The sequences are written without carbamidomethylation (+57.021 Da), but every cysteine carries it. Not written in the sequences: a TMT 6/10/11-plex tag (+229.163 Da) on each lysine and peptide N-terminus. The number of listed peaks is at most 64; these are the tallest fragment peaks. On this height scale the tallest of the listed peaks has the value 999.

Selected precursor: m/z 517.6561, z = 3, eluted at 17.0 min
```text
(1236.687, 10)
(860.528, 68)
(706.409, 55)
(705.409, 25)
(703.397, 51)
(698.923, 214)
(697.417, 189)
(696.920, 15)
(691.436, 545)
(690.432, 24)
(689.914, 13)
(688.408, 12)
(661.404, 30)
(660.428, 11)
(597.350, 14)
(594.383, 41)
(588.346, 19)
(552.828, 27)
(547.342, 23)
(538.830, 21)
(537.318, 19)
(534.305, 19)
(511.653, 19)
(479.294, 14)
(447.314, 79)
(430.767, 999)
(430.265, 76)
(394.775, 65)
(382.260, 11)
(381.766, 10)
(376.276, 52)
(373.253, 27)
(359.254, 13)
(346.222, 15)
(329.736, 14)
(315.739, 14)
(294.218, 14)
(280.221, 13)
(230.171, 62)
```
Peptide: KASDPFAK
Reliability: very high
Other candidates: none close
Molecular formula: C63[13C]12H122N13[15N]3O18; Theoretical neutral mass: 1549.9437 Da; Mass error: +1.8 ppm; Intensity explained: 68%; Organism: Chlamydomonas reinhardtii; Observed mass: 1549.946 Da; Order not fixed by the main ion series: none
Assignments: 376.276 [y1], 447.314 [y2], 594.383 [y3], 691.436 [y4], 346.222 [y4^2], 294.218 [b1^2], 329.736 [b2^2], 373.253 [b3^2], 860.528 [b4], 430.767 [b4^2], 479.294 [b5^2], 552.828 [b6^2], 588.346 [b7^2], 359.254 [y1-NH3], 511.653 [prec-H2O^3], 230.171 [cleaved tag]

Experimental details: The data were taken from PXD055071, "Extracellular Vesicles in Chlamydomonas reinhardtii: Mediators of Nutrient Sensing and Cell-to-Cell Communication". The biological source of the sample is Chlamydomonas reinhardtii. Digested with trypsin. Peptides were fragmented with HCD and the spectra were recorded on Orbitrap Fusion.